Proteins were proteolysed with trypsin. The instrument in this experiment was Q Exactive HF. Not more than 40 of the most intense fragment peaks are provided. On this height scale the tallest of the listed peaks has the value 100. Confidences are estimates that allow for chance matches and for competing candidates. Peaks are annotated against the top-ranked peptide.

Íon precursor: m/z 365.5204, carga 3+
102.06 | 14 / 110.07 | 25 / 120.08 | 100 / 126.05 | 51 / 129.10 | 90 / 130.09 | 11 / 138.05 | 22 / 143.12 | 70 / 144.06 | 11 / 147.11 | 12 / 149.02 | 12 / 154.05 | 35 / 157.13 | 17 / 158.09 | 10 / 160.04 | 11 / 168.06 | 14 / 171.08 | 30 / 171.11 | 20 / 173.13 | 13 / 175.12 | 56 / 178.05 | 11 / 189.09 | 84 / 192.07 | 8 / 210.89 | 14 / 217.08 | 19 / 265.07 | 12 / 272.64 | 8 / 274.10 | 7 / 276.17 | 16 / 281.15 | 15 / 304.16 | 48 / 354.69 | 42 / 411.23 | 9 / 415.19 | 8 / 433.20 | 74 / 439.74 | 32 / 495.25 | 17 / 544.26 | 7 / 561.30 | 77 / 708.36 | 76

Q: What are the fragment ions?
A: {"175.12": "y1 +R", "304.16": "y2 +E", "433.20": "y3 +E", "561.30": "y4 +K", "281.15": "y4 2+", "708.36": "y5 +F", "354.69": "y5 2+", "411.23": "y6 2+ +L", "439.74": "y7 2+ +G", "217.08": "b2 +SE", "274.10": "b3 +G", "158.09": "y1-NH3", "415.19": "y3-H2O", "272.64": "y4-NH3 2+", "495.25": "y8-H2O 2+", "189.09": "a2", "143.12": "int(GL-CO)", "171.11": "int(GL)", "276.17": "int(FK)", "102.06": "imm. E", "120.08": "imm. F"}

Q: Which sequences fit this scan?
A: SEGLFKEER
Certainty: confident, 99%
Next best: nothing close